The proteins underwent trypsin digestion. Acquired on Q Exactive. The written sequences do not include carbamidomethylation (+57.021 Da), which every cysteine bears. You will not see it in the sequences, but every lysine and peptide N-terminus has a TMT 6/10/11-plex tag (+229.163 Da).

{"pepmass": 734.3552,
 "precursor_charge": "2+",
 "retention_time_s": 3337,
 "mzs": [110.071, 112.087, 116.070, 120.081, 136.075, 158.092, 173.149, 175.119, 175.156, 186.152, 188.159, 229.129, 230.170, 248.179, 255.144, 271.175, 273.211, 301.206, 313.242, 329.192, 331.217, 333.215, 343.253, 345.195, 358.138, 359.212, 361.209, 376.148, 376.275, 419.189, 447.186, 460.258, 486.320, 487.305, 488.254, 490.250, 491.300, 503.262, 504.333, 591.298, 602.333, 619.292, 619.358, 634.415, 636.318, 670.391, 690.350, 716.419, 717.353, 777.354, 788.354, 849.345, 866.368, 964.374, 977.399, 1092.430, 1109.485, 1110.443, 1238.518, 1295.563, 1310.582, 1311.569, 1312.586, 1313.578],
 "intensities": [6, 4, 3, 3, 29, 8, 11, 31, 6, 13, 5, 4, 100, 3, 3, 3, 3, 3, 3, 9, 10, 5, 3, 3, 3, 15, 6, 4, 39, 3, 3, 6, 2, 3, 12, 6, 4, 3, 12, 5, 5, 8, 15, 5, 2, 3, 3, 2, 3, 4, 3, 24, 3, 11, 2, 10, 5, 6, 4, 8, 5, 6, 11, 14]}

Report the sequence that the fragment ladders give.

For the precursor at m/z 734.3552 in charge state 2+, the neutral mass is 1466.696 Da.

The y series is read from the C-terminus and starts from water plus a proton (19.018):
y1 376.275: +357.257 = K(+229.16)
y2 491.300: +115.025 = D
y3 619.358: +128.058 = Q
y 1109.485: +490.127 = an unread stretch
Whole peptide (MH+) minus the last y ion: 358.22 = E with the terminal +229.16

From the N-terminus, the b series, with one proton (1.007) as its origin:
b1 359.212: +358.205 = E with the terminal +229.16
b2 488.254: +129.042 = E
b3 619.292: +131.038 = M
b5 849.345: +230.053 = possibly D + D
b6 977.399: +128.054 = Q
b7 1092.430: +115.031 = D
End of the b ladder to MH+ - H2O: 357.26 = K(+229.16)

Partial sequence: EEM[gap 230.053]QDK.

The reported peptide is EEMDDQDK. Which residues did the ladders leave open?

Gap 230.053 -> DD (230.054)
The peptide's calculated mass is 1466.696 Da.

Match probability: 0.99
Peaks accounted for:
mz,ion
230.170,cleaved tag
376.275,y(1)
849.345,b(5)
359.212,b(1)
619.358,y(3)
488.254,b(2)
1092.430,b(7)
331.217,a(1)
619.292,b(3)
460.258,a(2)
591.298,a(3)
602.333,y(3)-NH3
1109.485,y(7)
491.300,y(2)
717.353,y(4)-NH3
977.399,b(6)